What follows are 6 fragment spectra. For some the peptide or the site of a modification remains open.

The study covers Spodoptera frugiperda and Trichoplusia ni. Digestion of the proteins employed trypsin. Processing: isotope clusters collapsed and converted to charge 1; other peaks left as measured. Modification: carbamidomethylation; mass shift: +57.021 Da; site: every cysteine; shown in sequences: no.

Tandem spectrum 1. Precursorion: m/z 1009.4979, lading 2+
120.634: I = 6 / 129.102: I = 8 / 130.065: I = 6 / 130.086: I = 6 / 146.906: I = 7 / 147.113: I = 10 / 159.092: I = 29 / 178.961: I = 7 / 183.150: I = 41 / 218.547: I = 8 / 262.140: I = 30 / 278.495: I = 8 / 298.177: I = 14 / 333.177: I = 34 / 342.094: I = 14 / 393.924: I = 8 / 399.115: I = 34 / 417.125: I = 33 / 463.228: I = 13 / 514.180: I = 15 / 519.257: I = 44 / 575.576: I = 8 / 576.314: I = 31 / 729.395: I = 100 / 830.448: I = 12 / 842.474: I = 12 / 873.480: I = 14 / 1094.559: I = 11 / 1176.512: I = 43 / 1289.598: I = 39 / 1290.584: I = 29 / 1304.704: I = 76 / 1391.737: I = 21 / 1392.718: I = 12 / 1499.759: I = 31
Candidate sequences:
1. (fo)-DESGPISPLHDIPLWADK, 90%
Modifications: formylation on the N-terminus
Elemental formula: C91H136N22O30
Annotated peaks:
120.634: I = 6 (unassigned) / 129.102: I = 8 (y1-H2O) / 130.065: I = 6 (unassigned) / 130.086: I = 6 (y1-NH3) / 146.906: I = 7 (unassigned) / 147.113: I = 10 (y1) / 159.092: I = 29 (W immonium) / 178.961: I = 7 (unassigned) / 183.150: I = 41 (unassigned) / 218.547: I = 8 (unassigned) / 262.140: I = 30 (y2) / 278.495: I = 8 (unassigned) / 298.177: I = 14 (int PIS) / 333.177: I = 34 (y3) / 342.094: I = 14 (b3-H2O) / 393.924: I = 8 (unassigned) / 399.115: I = 34 (b4-H2O) / 417.125: I = 33 (b4) / 463.228: I = 13 (int PLHD) / 514.180: I = 15 (b5) / 519.257: I = 44 (y4) / 575.576: I = 8 (unassigned) / 576.314: I = 31 (int PLHDI) / 729.395: I = 100 (y6) / 830.448: I = 12 (unassigned) / 842.474: I = 12 (y7) / 873.480: I = 14 (y16^2) / 1094.559: I = 11 (y9) / 1176.512: I = 43 (b11) / 1289.598: I = 39 (b12) / 1290.584: I = 29 (unassigned) / 1304.704: I = 76 (y11) / 1391.737: I = 21 (y12) / 1392.718: I = 12 (unassigned) / 1499.759: I = 31 (b14)

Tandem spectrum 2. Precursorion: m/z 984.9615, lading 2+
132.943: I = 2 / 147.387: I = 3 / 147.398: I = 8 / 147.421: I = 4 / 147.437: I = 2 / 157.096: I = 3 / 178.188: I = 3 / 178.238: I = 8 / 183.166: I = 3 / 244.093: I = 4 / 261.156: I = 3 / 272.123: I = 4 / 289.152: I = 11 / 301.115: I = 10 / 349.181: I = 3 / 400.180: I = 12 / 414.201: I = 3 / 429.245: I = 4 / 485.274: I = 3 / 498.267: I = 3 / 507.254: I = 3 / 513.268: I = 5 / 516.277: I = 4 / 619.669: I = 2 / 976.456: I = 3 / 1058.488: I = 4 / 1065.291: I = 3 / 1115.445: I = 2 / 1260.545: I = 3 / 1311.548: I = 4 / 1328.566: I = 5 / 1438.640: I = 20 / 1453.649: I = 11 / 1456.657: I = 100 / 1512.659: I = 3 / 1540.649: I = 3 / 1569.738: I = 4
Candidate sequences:
1. VGDQLPVSDLYEDSPANK, carrying a sodium ion in place of a proton (+21.982 Da) at an undetermined site, 90%
Protein match: Peroxiredoxin-5 (LOC113497711, A0A7E5VYL1)
Annotated peaks:
132.943: I = 2 (unassigned) / 147.387: I = 3 (unassigned) / 147.398: I = 8 (unassigned) / 147.421: I = 4 (unassigned) / 147.437: I = 2 (unassigned) / 157.096: I = 3 (b2) / 178.188: I = 3 (unassigned) / 178.238: I = 8 (unassigned) / 183.166: I = 3 (unassigned) / 244.093: I = 4 (int DQ) / 261.156: I = 3 (y2) / 272.123: I = 4 (b3) / 289.152: I = 11 (unassigned) / 301.115: I = 10 (int GDQ) / 349.181: I = 3 (unassigned) / 400.180: I = 12 (b4) / 414.201: I = 3 (int GDQL) / 429.245: I = 4 (y4) / 485.274: I = 3 (a5) / 498.267: I = 3 (y5-H2O) / 507.254: I = 3 (unassigned) / 513.268: I = 5 (b5) / 516.277: I = 4 (y5) / 619.669: I = 2 (unassigned) / 976.456: I = 3 (precursor-NH3^2) / 1058.488: I = 4 (y9) / 1065.291: I = 3 (unassigned) / 1115.445: I = 2 (unassigned) / 1260.545: I = 3 (y11) / 1311.548: I = 4 (unassigned) / 1328.566: I = 5 (unassigned) / 1438.640: I = 20 (y13-H2O) / 1453.649: I = 11 (b13) / 1456.657: I = 100 (y13) / 1512.659: I = 3 (unassigned) / 1540.649: I = 3 (b14) / 1569.738: I = 4 (y14)

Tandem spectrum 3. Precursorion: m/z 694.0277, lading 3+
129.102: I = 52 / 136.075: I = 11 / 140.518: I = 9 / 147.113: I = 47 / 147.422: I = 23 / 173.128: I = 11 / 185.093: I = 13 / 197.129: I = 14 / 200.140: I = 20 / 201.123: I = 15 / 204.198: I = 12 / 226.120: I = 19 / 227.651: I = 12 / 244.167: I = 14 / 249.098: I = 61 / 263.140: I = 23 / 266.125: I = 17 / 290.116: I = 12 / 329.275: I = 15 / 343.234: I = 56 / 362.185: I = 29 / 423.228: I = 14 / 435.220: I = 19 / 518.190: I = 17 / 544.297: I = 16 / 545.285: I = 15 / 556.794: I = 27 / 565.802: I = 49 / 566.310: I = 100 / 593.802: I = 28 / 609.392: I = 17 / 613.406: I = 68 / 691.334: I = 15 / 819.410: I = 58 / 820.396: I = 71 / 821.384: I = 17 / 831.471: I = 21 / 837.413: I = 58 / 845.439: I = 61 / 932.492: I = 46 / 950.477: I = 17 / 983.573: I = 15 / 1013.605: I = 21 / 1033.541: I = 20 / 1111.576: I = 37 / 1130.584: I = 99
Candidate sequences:
1. QHLLSEELPSDW(diox)AAKPVK, 40%
2. anything else, 60%
Annotated peaks:
129.102: I = 52 (y1-H2O) / 136.075: I = 11 (unassigned) / 140.518: I = 9 (unassigned) / 147.113: I = 47 (y1) / 147.422: I = 23 (unassigned) / 173.128: I = 11 (int LS-CO) / 185.093: I = 13 (int PS) / 197.129: I = 14 (int PV) / 200.140: I = 20 (int AK) / 201.123: I = 15 (int LS) / 204.198: I = 12 (unassigned) / 226.120: I = 19 (unassigned) / 227.651: I = 12 (y4-NH3^2) / 244.167: I = 14 (unassigned) / 249.098: I = 61 (b2-NH3) / 263.140: I = 23 (unassigned) / 266.125: I = 17 (b2) / 290.116: I = 12 (int W(diox)A) / 329.275: I = 15 (unassigned) / 343.234: I = 56 (y3) / 362.185: I = 29 (b3-NH3) / 423.228: I = 14 (unassigned) / 435.220: I = 19 (unassigned) / 518.190: I = 17 (int PSDW(diox)) / 544.297: I = 16 (unassigned) / 545.285: I = 15 (unassigned) / 556.794: I = 27 (y10-H2O^2) / 565.802: I = 49 (y10^2) / 566.310: I = 100 (unassigned) / 593.802: I = 28 (unassigned) / 609.392: I = 17 (unassigned) / 613.406: I = 68 (y6) / 691.334: I = 15 (b6-NH3) / 819.410: I = 58 (b7-H2O) / 820.396: I = 71 (b7-NH3) / 821.384: I = 17 (unassigned) / 831.471: I = 21 (y7) / 837.413: I = 58 (b7) / 845.439: I = 61 (unassigned) / 932.492: I = 46 (b8-H2O) / 950.477: I = 17 (unassigned) / 983.573: I = 15 (unassigned) / 1013.605: I = 21 (unassigned) / 1033.541: I = 20 (y9) / 1111.576: I = 37 (unassigned) / 1130.584: I = 99 (y10)

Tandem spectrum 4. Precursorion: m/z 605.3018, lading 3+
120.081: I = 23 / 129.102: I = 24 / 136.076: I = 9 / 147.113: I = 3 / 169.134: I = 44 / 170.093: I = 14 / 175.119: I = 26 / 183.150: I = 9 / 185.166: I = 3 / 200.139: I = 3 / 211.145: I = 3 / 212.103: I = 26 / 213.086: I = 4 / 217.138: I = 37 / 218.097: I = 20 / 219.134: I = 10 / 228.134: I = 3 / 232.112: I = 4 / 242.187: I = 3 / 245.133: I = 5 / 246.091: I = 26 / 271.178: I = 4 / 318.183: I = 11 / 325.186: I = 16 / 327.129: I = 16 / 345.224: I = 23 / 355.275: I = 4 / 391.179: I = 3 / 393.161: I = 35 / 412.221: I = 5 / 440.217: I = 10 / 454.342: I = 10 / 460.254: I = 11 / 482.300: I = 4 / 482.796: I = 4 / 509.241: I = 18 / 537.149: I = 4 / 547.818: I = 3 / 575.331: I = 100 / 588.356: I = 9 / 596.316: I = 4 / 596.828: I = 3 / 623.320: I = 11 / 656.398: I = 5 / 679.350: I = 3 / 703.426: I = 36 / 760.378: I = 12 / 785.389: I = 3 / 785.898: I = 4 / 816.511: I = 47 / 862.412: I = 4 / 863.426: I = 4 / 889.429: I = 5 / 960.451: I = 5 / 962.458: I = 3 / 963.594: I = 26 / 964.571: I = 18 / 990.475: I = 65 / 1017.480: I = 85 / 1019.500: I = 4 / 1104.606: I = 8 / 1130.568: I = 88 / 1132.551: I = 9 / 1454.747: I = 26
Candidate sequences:
1. IMDPNIIGAEHYN(deam)VAR, 99%
Modifications: deamidation on N13
Elemental formula: C79H124N22O25S
Annotated peaks:
120.081: I = 23 (unassigned) / 129.102: I = 24 (unassigned) / 136.076: I = 9 (Y immonium) / 147.113: I = 3 (unassigned) / 169.134: I = 44 (unassigned) / 170.093: I = 14 (unassigned) / 175.119: I = 26 (y1) / 183.150: I = 9 (unassigned) / 185.166: I = 3 (unassigned) / 200.139: I = 3 (unassigned) / 211.145: I = 3 (unassigned) / 212.103: I = 26 (unassigned) / 213.086: I = 4 (unassigned) / 217.138: I = 37 (a2) / 218.097: I = 20 (unassigned) / 219.134: I = 10 (unassigned) / 228.134: I = 3 (unassigned) / 232.112: I = 4 (unassigned) / 242.187: I = 3 (unassigned) / 245.133: I = 5 (b2) / 246.091: I = 26 (unassigned) / 271.178: I = 4 (unassigned) / 318.183: I = 11 (unassigned) / 325.186: I = 16 (int PNI) / 327.129: I = 16 (int DPN) / 345.224: I = 23 (y3) / 355.275: I = 4 (unassigned) / 391.179: I = 3 (unassigned) / 393.161: I = 35 (unassigned) / 412.221: I = 5 (unassigned) / 440.217: I = 10 (int DPNI) / 454.342: I = 10 (unassigned) / 460.254: I = 11 (y4) / 482.300: I = 4 (unassigned) / 482.796: I = 4 (unassigned) / 509.241: I = 18 (y9^2) / 537.149: I = 4 (unassigned) / 547.818: I = 3 (unassigned) / 575.331: I = 100 (unassigned) / 588.356: I = 9 (unassigned) / 596.316: I = 4 (unassigned) / 596.828: I = 3 (unassigned) / 623.320: I = 11 (y5) / 656.398: I = 5 (unassigned) / 679.350: I = 3 (y12^2) / 703.426: I = 36 (unassigned) / 760.378: I = 12 (y6) / 785.389: I = 3 (y14^2) / 785.898: I = 4 (unassigned) / 816.511: I = 47 (unassigned) / 862.412: I = 4 (unassigned) / 863.426: I = 4 (unassigned) / 889.429: I = 5 (y7) / 960.451: I = 5 (y8) / 962.458: I = 3 (unassigned) / 963.594: I = 26 (unassigned) / 964.571: I = 18 (unassigned) / 990.475: I = 65 (unassigned) / 1017.480: I = 85 (y9) / 1019.500: I = 4 (unassigned) / 1104.606: I = 8 (unassigned) / 1130.568: I = 88 (y10) / 1132.551: I = 9 (unassigned) / 1454.747: I = 26 (y13)

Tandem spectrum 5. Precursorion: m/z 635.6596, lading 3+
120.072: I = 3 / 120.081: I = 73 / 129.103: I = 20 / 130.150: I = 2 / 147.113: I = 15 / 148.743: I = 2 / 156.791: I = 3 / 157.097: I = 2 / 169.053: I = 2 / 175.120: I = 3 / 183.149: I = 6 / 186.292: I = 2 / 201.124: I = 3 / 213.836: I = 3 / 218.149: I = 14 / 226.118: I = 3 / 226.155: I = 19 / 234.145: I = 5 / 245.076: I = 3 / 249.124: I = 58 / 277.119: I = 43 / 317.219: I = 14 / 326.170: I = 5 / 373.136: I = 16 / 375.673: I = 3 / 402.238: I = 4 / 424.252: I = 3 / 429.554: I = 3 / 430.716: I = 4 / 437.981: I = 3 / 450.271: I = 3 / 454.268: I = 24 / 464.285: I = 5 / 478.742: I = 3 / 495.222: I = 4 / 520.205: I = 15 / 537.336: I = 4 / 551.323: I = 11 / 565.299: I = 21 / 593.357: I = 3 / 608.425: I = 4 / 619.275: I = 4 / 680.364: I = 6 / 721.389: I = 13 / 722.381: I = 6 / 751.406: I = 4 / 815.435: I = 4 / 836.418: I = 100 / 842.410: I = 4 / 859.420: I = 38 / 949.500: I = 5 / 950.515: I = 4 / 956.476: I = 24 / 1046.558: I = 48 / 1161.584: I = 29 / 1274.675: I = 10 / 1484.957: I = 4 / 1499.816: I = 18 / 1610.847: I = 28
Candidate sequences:
1. FEEPKLDPIN(deam)EQFVAK, 95%
Modifications: deamidation on N10
Elemental formula: C88H133N19O28
Protein match: ATP synthase-coupling factor 6, mitochondrial-like (LOC113506716, A0A7E5WWW9)
Annotated peaks:
120.072: I = 3 (unassigned) / 120.081: I = 73 (F immonium) / 129.103: I = 20 (y1-H2O) / 130.150: I = 2 (unassigned) / 147.113: I = 15 (y1) / 148.743: I = 2 (unassigned) / 156.791: I = 3 (unassigned) / 157.097: I = 2 (unassigned) / 169.053: I = 2 (unassigned) / 175.120: I = 3 (unassigned) / 183.149: I = 6 (unassigned) / 186.292: I = 2 (unassigned) / 201.124: I = 3 (y2-NH3) / 213.836: I = 3 (unassigned) / 218.149: I = 14 (y2) / 226.118: I = 3 (unassigned) / 226.155: I = 19 (int PK) / 234.145: I = 5 (unassigned) / 245.076: I = 3 (int N(deam)E) / 249.124: I = 58 (a2) / 277.119: I = 43 (b2) / 317.219: I = 14 (y3) / 326.170: I = 5 (int LDP) / 373.136: I = 16 (int N(deam)EQ) / 375.673: I = 3 (unassigned) / 402.238: I = 4 (unassigned) / 424.252: I = 3 (unassigned) / 429.554: I = 3 (unassigned) / 430.716: I = 4 (unassigned) / 437.981: I = 3 (unassigned) / 450.271: I = 3 (unassigned) / 454.268: I = 24 (int PKLD) / 464.285: I = 5 (y4) / 478.742: I = 3 (b8^2) / 495.222: I = 4 (unassigned) / 520.205: I = 15 (int N(deam)EQF) / 537.336: I = 4 (unassigned) / 551.323: I = 11 (int PKLDP) / 565.299: I = 21 (unassigned) / 593.357: I = 3 (unassigned) / 608.425: I = 4 (unassigned) / 619.275: I = 4 (unassigned) / 680.364: I = 6 (unassigned) / 721.389: I = 13 (y6) / 722.381: I = 6 (unassigned) / 751.406: I = 4 (unassigned) / 815.435: I = 4 (unassigned) / 836.418: I = 100 (y7) / 842.410: I = 4 (unassigned) / 859.420: I = 38 (b7) / 949.500: I = 5 (y8) / 950.515: I = 4 (unassigned) / 956.476: I = 24 (b8) / 1046.558: I = 48 (y9) / 1161.584: I = 29 (y10) / 1274.675: I = 10 (y11) / 1484.957: I = 4 (unassigned) / 1499.816: I = 18 (y13) / 1610.847: I = 28 (y14-H2O)

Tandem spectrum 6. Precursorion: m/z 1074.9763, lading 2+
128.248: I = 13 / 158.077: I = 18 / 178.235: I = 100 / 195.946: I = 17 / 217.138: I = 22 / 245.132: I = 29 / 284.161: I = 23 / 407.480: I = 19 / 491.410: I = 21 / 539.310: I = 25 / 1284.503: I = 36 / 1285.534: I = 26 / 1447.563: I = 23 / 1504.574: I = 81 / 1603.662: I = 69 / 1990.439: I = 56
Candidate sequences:
1. MLTSIVGYNEEEMNN(deam)EFK, 30%
2. MLTSIVGYNEEEMN(deam)NEFK, 25%
3. MLTSIVGYN(deam)EEEMNNEFK, 25%
4. anything else, 20%
Positional isomers that this scan does not fully resolve.
Annotated peaks (best match):
128.248: I = 13 (unassigned) / 158.077: I = 18 (unassigned) / 178.235: I = 100 (unassigned) / 195.946: I = 17 (unassigned) / 217.138: I = 22 (a2) / 245.132: I = 29 (b2) / 284.161: I = 23 (unassigned) / 407.480: I = 19 (unassigned) / 491.410: I = 21 (unassigned) / 539.310: I = 25 (unassigned) / 1284.503: I = 36 (y10) / 1285.534: I = 26 (unassigned) / 1447.563: I = 23 (y11) / 1504.574: I = 81 (y12) / 1603.662: I = 69 (y13) / 1990.439: I = 56 (unassigned)